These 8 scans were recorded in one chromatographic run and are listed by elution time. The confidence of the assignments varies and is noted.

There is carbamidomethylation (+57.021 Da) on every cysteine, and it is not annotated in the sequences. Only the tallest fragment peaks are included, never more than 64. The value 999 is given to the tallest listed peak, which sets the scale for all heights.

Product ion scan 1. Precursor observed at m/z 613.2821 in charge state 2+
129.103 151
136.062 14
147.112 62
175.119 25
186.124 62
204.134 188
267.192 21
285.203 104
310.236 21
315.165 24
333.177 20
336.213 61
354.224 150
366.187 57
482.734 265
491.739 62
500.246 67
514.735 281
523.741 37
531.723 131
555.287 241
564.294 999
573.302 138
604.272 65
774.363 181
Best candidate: RKS[Phospho]PENTEGK [0.99]
Identified fragments:
129.103 151 y1-H2O
136.062 14 ?
147.112 62 y1
175.119 25 ?
186.124 62 y2-H2O
204.134 188 y2
267.192 21 b2-H2O
285.203 104 b2
310.236 21 ?
315.165 24 y3-H2O
333.177 20 y3
336.213 61 ?
354.224 150 b3-H3PO4
366.187 57 ?
482.734 265 ?
491.739 62 ?
500.246 67 ?
514.735 281 ?
523.741 37 ?
531.723 131 ?
555.287 241 ?
564.294 999 parent-H3PO4++
573.302 138 ?
604.272 65 parent-H2O++
774.363 181 y7

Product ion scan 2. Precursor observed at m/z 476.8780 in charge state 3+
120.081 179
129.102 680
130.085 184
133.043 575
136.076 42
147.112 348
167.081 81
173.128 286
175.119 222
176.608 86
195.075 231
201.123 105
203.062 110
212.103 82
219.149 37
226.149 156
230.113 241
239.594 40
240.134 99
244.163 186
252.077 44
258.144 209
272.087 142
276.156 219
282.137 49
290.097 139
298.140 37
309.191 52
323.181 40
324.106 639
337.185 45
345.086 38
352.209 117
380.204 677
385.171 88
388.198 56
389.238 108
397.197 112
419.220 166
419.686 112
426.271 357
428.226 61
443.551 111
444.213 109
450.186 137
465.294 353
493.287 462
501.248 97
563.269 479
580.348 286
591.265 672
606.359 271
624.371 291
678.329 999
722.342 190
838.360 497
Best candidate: RS[Phospho]PGLCSDSLEK [0.99]
Identified fragments:
120.081 179 ?
129.102 680 y1-H2O
130.085 184 y1-NH3
133.043 575 imm(C(cam))
136.076 42 ?
147.112 348 y1
167.081 81 ?
173.128 286 internal SL-CO
175.119 222 ?
176.608 86 ?
195.075 231 ?
201.123 105 internal SL
203.062 110 ?
212.103 82 ?
219.149 37 ?
226.149 156 ?
230.113 241 ?
239.594 40 b4++
240.134 99 ?
244.163 186 ?
252.077 44 ?
258.144 209 y2-H2O
272.087 142 internal SDS-H2O
276.156 219 y2
282.137 49 ?
290.097 139 internal SDS
298.140 37 ?
309.191 52 ?
323.181 40 b3-H3PO4
324.106 639 b2
337.185 45 ?
345.086 38 ?
352.209 117 ?
380.204 677 b4-H3PO4
385.171 88 ?
388.198 56 ?
389.238 108 y3
397.197 112 ?
419.220 166 ?
419.686 112 y7++
426.271 357 ?
428.226 61 ?
443.551 111 ?
444.213 109 ?
450.186 137 ?
465.294 353 ?
493.287 462 b5-H3PO4
501.248 97 ?
563.269 479 a5
580.348 286 ?
591.265 672 b5
606.359 271 ?
624.371 291 ?
678.329 999 y6
722.342 190 ?
838.360 497 y7

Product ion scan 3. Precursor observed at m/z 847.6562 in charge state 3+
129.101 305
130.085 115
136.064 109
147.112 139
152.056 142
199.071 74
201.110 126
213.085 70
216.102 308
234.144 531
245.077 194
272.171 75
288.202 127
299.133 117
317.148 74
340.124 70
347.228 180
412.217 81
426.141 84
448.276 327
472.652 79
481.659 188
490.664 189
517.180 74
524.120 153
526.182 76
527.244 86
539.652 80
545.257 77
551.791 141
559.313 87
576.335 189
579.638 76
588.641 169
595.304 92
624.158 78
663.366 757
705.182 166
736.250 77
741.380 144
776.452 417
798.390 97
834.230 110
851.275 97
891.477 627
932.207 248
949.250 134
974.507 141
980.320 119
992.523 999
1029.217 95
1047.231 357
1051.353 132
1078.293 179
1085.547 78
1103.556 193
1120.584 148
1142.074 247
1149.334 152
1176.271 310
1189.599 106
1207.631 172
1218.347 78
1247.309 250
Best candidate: DSHS[Phospho]S[Phospho]EEDEASSQTDLSQTISK [0.90]; or DS[Phospho]HSS[Phospho]EEDEASSQTDLSQTISK [0.05]; or DS[Phospho]HS[Phospho]SEEDEASSQTDLSQTISK [0.05]
Identified fragments (top candidate):
129.101 305 y1-H2O
130.085 115 y1-NH3
136.064 109 ?
147.112 139 y1
152.056 142 ?
199.071 74 ?
201.110 126 ?
213.085 70 ?
216.102 308 ?
234.144 531 y2
245.077 194 internal ED
272.171 75 ?
288.202 127 ?
299.133 117 ?
317.148 74 ?
340.124 70 b3
347.228 180 y3
412.217 81 ?
426.141 84 ?
448.276 327 y4
472.652 79 ?
481.659 188 ?
490.664 189 ?
517.180 74 ?
524.120 153 b8++
526.182 76 ?
527.244 86 ?
539.652 80 b9-H3PO4++
545.257 77 ?
551.791 141 y10-H2O++
559.313 87 y5-NH3
576.335 189 y5
579.638 76 b9-H2O++
588.641 169 b9++
595.304 92 y11-H2O++
624.158 78 b10++
663.366 757 y6
705.182 166 b6-H3PO4
736.250 77 ?
741.380 144 ?
776.452 417 y7
798.390 97 ?
834.230 110 b7-H3PO4
851.275 97 ?
891.477 627 y8
932.207 248 b7
949.250 134 b8-H3PO4
974.507 141 y9-H2O
980.320 119 ?
992.523 999 y9
1029.217 95 b8-H2O
1047.231 357 b8
1051.353 132 ?
1078.293 179 b9-H3PO4
1085.547 78 ?
1103.556 193 y10-NH3
1120.584 148 y10
1142.074 247 ?
1149.334 152 b10-H3PO4
1176.271 310 b9
1189.599 106 y11-H2O
1207.631 172 ?
1218.347 78 ?
1247.309 250 b10

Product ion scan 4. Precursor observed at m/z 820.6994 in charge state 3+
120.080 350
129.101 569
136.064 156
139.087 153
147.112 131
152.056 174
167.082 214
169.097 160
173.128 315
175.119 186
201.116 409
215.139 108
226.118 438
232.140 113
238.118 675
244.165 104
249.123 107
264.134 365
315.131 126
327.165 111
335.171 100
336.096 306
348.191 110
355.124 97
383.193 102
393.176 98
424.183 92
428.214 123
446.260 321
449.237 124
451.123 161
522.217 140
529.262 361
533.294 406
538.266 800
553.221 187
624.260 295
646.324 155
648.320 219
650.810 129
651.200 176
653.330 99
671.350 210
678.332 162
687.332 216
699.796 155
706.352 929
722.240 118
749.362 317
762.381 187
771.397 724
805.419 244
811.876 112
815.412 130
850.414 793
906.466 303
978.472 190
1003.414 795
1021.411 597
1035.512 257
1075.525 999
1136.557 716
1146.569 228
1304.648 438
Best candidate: SLFTS[Phospho]QPSGEAEAPQTTDSPTTK [0.65]; or SLFTSQPS[Phospho]GEAEAPQTTDSPTTK [0.30]
Identified fragments (top candidate):
120.080 350 imm(F)
129.101 569 y1-H2O
136.064 156 ?
139.087 153 ?
147.112 131 y1
152.056 174 ?
167.082 214 ?
169.097 160 ?
173.128 315 a2
175.119 186 ?
201.116 409 ?
215.139 108 ?
226.118 438 ?
232.140 113 ?
238.118 675 ?
244.165 104 ?
249.123 107 ?
264.134 365 ?
315.131 126 ?
327.165 111 internal PQT
335.171 100 ?
336.096 306 ?
348.191 110 b3
355.124 97 ?
383.193 102 ?
393.176 98 ?
424.183 92 ?
428.214 123 internal PQTT
446.260 321 y4
449.237 124 b4
451.123 161 ?
522.217 140 ?
529.262 361 y10-H2O++
533.294 406 y5
538.266 800 y10++
553.221 187 ?
624.260 295 ?
646.324 155 b6-H3PO4
648.320 219 y6
650.810 129 ?
651.200 176 ?
653.330 99 ?
671.350 210 ?
678.332 162 ?
687.332 216 ?
699.796 155 ?
706.352 929 ?
722.240 118 ?
749.362 317 y7
762.381 187 ?
771.397 724 ?
805.419 244 ?
811.876 112 ?
815.412 130 ?
850.414 793 y8
906.466 303 ?
978.472 190 y9
1003.414 795 ?
1021.411 597 ?
1035.512 257 ?
1075.525 999 y10
1136.557 716 ?
1146.569 228 y11
1304.648 438 ?

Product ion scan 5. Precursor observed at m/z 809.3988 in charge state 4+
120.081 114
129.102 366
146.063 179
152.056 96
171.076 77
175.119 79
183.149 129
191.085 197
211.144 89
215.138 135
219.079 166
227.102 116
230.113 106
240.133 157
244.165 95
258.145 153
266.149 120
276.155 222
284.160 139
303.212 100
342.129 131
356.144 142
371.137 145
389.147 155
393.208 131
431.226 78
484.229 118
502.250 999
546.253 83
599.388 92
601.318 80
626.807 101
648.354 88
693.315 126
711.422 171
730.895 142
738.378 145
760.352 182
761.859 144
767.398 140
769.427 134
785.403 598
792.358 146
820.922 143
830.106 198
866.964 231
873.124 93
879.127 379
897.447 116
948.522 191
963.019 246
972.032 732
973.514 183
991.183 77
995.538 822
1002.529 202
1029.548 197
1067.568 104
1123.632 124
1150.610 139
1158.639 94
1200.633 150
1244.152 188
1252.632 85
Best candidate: MSS[Phospho]TIFSTGGKDPLSANHSLKPLPSVPEEK [0.40]; or MSST[Phospho]IFSTGGKDPLSANHSLKPLPSVPEEK [0.25]; or MSSTIFS[Phospho]TGGKDPLSANHSLKPLPSVPEEK [0.25]
Identified fragments (top candidate):
120.081 114 imm(F)
129.102 366 y1-H2O
146.063 179 ?
152.056 96 ?
171.076 77 ?
175.119 79 ?
183.149 129 internal PL-CO
191.085 197 a2
211.144 89 internal PL
215.138 135 internal TI
219.079 166 b2
227.102 116 internal PE
230.113 106 ?
240.133 157 ?
244.165 95 ?
258.145 153 y2-H2O
266.149 120 internal PSV-H2O
276.155 222 y2
284.160 139 internal PSV
303.212 100 ?
342.129 131 ?
356.144 142 internal PEE
371.137 145 ?
389.147 155 b4-H3PO4
393.208 131 y7++
431.226 78 ?
484.229 118 ?
502.250 999 y4
546.253 83 ?
599.388 92 ?
601.318 80 y5
626.807 101 ?
648.354 88 y18+++
693.315 126 ?
711.422 171 ?
730.895 142 ?
738.378 145 ?
760.352 182 ?
761.859 144 ?
767.398 140 ?
769.427 134 ?
785.403 598 y7
792.358 146 ?
820.922 143 ?
830.106 198 y24+++
866.964 231 y16++
873.124 93 ?
879.127 379 y25+++
897.447 116 ?
948.522 191 ?
963.019 246 y18-H2O++
972.032 732 y18++
973.514 183 ?
991.183 77 ?
995.538 822 y9
1002.529 202 ?
1029.548 197 y19++
1067.568 104 ?
1123.632 124 y10
1150.610 139 y22++
1158.639 94 ?
1200.633 150 ?
1244.152 188 ?
1252.632 85 ?

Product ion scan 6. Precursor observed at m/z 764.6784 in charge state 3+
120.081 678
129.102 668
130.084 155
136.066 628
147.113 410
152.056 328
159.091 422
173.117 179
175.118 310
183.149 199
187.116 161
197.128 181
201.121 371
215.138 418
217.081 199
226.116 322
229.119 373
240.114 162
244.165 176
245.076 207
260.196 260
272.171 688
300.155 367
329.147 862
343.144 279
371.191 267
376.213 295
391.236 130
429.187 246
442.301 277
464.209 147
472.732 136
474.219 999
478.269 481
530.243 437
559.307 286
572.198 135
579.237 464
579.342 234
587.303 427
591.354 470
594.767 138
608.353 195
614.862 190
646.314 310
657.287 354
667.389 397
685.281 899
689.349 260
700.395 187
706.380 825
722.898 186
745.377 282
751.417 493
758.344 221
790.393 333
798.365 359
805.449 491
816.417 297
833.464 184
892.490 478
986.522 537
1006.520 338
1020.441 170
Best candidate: [Gln->pyro-Glu]-QRS[Phospho]HILEDDENSVDISMLK [0.99]
Identified fragments:
120.081 678 ?
129.102 668 y1-H2O
130.084 155 y1-NH3
136.066 628 ?
147.113 410 y1
152.056 328 ?
159.091 422 ?
173.117 179 ?
175.118 310 ?
183.149 199 ?
187.116 161 ?
197.128 181 ?
201.121 371 ?
215.138 418 ?
217.081 199 ?
226.116 322 ?
229.119 373 ?
240.114 162 ?
244.165 176 ?
245.076 207 ?
260.196 260 y2
272.171 688 ?
300.155 367 ?
329.147 862 ?
343.144 279 b5++
371.191 267 ?
376.213 295 ?
391.236 130 y3
429.187 246 ?
442.301 277 ?
464.209 147 b7++
472.732 136 b8-H3PO4++
474.219 999 b4-H3PO4
478.269 481 y4
530.243 437 b9-H3PO4++
559.307 286 ?
572.198 135 b4
579.237 464 b9++
579.342 234 ?
587.303 427 b5-H3PO4
591.354 470 y5
594.767 138 b10-H3PO4++
608.353 195 ?
614.862 190 ?
646.314 310 ?
657.287 354 a5
667.389 397 ?
685.281 899 b5
689.349 260 y6-NH3
700.395 187 b6-H3PO4
706.380 825 y6
722.898 186 ?
745.377 282 ?
751.417 493 ?
758.344 221 ?
790.393 333 ?
798.365 359 b6
805.449 491 y7
816.417 297 ?
833.464 184 ?
892.490 478 ?
986.522 537 ?
1006.520 338 y9
1020.441 170 ?

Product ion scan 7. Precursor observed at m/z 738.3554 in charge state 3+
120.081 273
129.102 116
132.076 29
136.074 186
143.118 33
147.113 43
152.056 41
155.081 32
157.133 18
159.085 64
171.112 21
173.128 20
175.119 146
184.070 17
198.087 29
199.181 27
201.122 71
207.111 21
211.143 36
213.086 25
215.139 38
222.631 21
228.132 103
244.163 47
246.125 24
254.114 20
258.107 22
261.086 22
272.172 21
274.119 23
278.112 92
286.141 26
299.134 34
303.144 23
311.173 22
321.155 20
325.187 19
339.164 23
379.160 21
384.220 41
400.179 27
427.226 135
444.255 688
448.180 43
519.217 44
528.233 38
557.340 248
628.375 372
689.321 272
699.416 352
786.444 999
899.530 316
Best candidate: YNS[Phospho]TAGIGDLNQLSAAIPATR [0.70]; or YNST[Phospho]AGIGDLNQLSAAIPATR [0.25]
Identified fragments (top candidate):
120.081 273 ?
129.102 116 ?
132.076 29 ?
136.074 186 imm(Y)
143.118 33 internal GI-CO
147.113 43 ?
152.056 41 ?
155.081 32 ?
157.133 18 ?
159.085 64 ?
171.112 21 internal GI
173.128 20 internal LS-CO
175.119 146 y1
184.070 17 ?
198.087 29 ?
199.181 27 ?
201.122 71 internal LS
207.111 21 ?
211.143 36 internal IP
213.086 25 ?
215.139 38 ?
222.631 21 y4++
228.132 103 internal LN
244.163 47 ?
246.125 24 ?
254.114 20 ?
258.107 22 ?
261.086 22 b2-NH3
272.172 21 ?
274.119 23 ?
278.112 92 b2
286.141 26 internal IGD
299.134 34 ?
303.144 23 ?
311.173 22 ?
321.155 20 ?
325.187 19 ?
339.164 23 ?
379.160 21 ?
384.220 41 ?
400.179 27 internal GDLN
427.226 135 y4-NH3
444.255 688 y4
448.180 43 b4-H3PO4
519.217 44 b5-H3PO4
528.233 38 ?
557.340 248 y5
628.375 372 y6
689.321 272 b7-H3PO4
699.416 352 y7
786.444 999 y8
899.530 316 y9

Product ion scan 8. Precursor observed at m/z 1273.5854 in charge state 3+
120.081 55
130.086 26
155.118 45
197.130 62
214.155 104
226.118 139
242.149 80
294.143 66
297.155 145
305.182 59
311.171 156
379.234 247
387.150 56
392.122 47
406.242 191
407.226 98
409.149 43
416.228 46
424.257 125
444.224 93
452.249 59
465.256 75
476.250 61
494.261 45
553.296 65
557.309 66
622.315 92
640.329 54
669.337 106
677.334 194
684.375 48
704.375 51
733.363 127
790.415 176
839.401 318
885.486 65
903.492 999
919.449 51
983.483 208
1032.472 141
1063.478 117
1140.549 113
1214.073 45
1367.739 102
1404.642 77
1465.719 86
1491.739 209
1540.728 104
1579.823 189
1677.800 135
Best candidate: QIS[Phospho]ISEPQAFLFGQEPSSDPDGAPRT[Phospho]PPGVTFSAK [0.85]
Identified fragments:
120.081 55 imm(F)
130.086 26 y1-NH3
155.118 45 ?
197.130 62 ?
214.155 104 a2
226.118 139 internal PQ
242.149 80 b2
294.143 66 ?
297.155 145 internal PQA
305.182 59 y3
311.171 156 b3-H3PO4
379.234 247 ?
387.150 56 internal PSSD
392.122 47 b3-NH3
406.242 191 ?
407.226 98 ?
409.149 43 b3
416.228 46 ?
424.257 125 b4-H3PO4
444.224 93 internal PQAF
452.249 59 y4
465.256 75 ?
476.250 61 ?
494.261 45 ?
553.296 65 y5
557.309 66 internal PQAFL
622.315 92 ?
640.329 54 b6-H3PO4
669.337 106 y12++
677.334 194 ?
684.375 48 y14-H3PO4++
704.375 51 internal PQAFLF
733.363 127 y14++
790.415 176 y16-H3PO4++
839.401 318 y16++
885.486 65 y9-H2O
903.492 999 y9
919.449 51 ?
983.483 208 y20-H3PO4++
1032.472 141 y20++
1063.478 117 ?
1140.549 113 y23-H3PO4++
1214.073 45 y24-H3PO4++
1367.739 102 y14-H3PO4
1404.642 77 ?
1465.719 86 y14
1491.739 209 ?
1540.728 104 ?
1579.823 189 y16-H3PO4
1677.800 135 y16

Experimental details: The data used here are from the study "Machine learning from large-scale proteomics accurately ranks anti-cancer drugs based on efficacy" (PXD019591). The sample analysed here came from Homo sapiens. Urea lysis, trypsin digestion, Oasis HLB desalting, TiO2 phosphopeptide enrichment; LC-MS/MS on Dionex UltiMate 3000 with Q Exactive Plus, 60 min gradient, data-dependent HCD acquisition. Proteins were proteolysed with trypsin. Instrument for these spectra: Q Exactive Plus.